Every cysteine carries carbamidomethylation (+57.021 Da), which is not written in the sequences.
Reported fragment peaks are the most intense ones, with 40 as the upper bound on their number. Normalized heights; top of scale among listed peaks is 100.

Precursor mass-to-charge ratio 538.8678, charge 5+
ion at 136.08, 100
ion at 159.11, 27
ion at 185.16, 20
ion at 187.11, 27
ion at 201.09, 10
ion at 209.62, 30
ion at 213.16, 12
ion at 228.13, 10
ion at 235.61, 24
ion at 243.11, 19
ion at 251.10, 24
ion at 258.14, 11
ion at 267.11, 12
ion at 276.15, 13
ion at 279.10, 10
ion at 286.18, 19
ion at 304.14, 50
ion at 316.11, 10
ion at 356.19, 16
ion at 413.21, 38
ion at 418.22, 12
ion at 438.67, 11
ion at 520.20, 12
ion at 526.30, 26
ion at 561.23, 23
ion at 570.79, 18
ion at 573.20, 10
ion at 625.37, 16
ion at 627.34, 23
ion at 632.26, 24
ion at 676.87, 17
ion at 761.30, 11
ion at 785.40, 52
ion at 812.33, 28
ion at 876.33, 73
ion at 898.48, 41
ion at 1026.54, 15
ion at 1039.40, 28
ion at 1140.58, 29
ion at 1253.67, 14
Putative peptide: RM(ox)PCAEDYLSVVLNQLCVLHEK (99%)
Mods: oxidation on M2
Precursor error: +0.0 ppm
Bond coverage: 15 of 21
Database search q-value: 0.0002
Organism: Homo sapiens
Residues whose order the peaks leave open: R1-M2, P3-C4, E6-D7, L9-V11, E21-K22
Ions assigned:
ion	m/z
imm Y	136.08
b(7)	876.33
y(6)	785.40
b(2)	304.14
y(7)	898.48
y(3)	413.21
y(9)	1140.58
b(7)-CH4SO	812.33
b(8)	1039.40
internal SV-CO	159.11
internal SV	187.11
y(4)	526.30
b(5)	632.26
internal DY-CO	251.10
b(4)	561.23
y(10)^2+	627.34
internal VL-CO	185.16
internal NQ	243.11
internal SVV	286.18
y(9)^2+	570.79
y(11)^2+	676.87
y(5)	625.37
internal LNQ	356.19
y(8)	1026.54
y(10)	1253.67
y(2)	276.15
internal VL	213.16
b(8)^2+	520.20
y(2)-H2O	258.14
b(7)^2+	438.67
internal AE	201.09
internal DY	279.10
internal PCAED	573.20
internal LN	228.13
internal AED	316.11

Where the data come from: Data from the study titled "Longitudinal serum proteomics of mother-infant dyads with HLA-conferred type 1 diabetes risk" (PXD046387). Sample source (organism): Homo sapiens. The sample: material: serum; clinical group: HLA-conferred type 1 diabetes risk; time: time of delivery. The peptides result from digestion with trypsin. Fragment spectra were generated by HCD and measured on Q Exactive HF.